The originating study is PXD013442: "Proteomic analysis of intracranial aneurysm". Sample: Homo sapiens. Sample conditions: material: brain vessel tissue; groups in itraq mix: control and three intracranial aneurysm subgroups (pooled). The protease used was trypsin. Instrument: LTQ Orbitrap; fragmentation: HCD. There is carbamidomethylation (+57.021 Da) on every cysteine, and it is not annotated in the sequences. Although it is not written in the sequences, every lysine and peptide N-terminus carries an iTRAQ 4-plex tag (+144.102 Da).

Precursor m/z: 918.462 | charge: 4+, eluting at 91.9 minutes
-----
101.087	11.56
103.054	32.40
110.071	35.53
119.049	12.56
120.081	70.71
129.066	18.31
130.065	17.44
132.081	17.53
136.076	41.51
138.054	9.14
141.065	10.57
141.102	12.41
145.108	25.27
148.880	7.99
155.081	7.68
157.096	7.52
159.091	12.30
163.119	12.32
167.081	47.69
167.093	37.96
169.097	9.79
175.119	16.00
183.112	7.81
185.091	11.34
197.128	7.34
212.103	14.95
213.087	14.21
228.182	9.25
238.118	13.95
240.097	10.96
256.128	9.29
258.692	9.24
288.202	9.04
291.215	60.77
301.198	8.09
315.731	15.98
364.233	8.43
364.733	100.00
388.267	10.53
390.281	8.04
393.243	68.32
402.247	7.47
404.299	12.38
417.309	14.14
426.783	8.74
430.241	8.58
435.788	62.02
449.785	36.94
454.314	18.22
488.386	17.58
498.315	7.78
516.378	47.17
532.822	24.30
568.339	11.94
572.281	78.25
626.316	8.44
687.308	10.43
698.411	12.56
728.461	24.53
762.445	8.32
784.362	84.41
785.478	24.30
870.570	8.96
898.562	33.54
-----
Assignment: KVPDGLPSALEQLYMEHNNVYTVPDSYFR
Posterior probability: 90%
Modified residues: only the fixed ones
Chemical formula: C161[13C]6H252N40[15N]2O49S
Calculated monoisotopic mass: 3669.8381 Da
Bond coverage: 12 of 28
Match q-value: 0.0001
Source protein: Fibromodulin (FMOD, Q06828)
Location: 237-265
Species: Homo sapiens
Observed mass: 3669.819 Da
Fragment assignments: b4(2+) (364.73) | y6 (784.36) | y4 (572.28) | immonium F (120.08) | b5(2+) (393.24) | internal PS-H2O (167.08) | b2 (516.38) | immonium Y (136.08) | b6(2+) (449.79) | immonium H (110.07) | b6 (898.56) | whole tag (145.11) | b4 (728.46) | b8-H2O(2+) (532.82) | b5 (785.48) | a2 (488.39) | y1 (175.12) | internal PD (213.09) | b1 (417.31) | internal PSA-H2O (238.12) | b11(2+) (698.41) | b9-H2O(2+) (568.34) | internal PS (185.09) | y5 (687.31) | internal PSA (256.13) | b2(2+) (258.69) | a6 (870.57) | internal PSALEQ (626.32) | b12(2+) (762.45) | b7(2+) (498.32) | internal PS-CO (157.10) | internal VP (197.13)